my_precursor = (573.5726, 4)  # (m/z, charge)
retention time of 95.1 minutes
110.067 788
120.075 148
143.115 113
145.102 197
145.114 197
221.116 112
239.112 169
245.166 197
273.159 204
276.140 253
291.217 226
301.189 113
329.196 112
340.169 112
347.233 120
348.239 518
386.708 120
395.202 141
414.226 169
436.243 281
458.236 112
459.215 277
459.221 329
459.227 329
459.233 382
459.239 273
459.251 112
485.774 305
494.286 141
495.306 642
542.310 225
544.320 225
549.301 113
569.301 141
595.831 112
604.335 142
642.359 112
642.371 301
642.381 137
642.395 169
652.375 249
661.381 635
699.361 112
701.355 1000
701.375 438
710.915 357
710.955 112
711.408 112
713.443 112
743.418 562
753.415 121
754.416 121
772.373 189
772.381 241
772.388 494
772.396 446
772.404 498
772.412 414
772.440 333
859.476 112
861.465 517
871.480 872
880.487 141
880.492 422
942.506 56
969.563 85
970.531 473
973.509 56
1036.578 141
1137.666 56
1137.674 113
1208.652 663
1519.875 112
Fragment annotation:
mz,ion
291.217,y1 +K(itraq4)
348.239,y2 +G
495.306,y3 +F
642.371,y4 +F
743.418,y5 +T
880.487,y6 +H
1036.578,y8 +GV
569.301,y9²⁺ +T
1208.652,y10 +A
661.381,y11²⁺ +I
710.915,y12²⁺ +V
1519.875,y13 +V
459.233,b3 +(itraq4)-QGE
701.355,b5 +IE
772.396,b6 +A
871.480,b7 +V
970.531,b8 +V
595.831,y10-H2O²⁺
652.375,y11-H2O²⁺
239.112,internal HT
395.202,internal TGVH
Likeliest peptide: (itraq4)-QGEIEAVVIATGVHTFFGK(itraq4)
Confidence in the match: tentative, 50%
Runners-up: (itraq4)-QGELEAVVIATGVHTFFGK(itraq4) [tentative, 45%]
Observed mass: 2290.261 Da

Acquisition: This sample is of Arabidopsis thaliana origin. Proteins were digested with trypsin. Instrument used: TripleTOF 5600.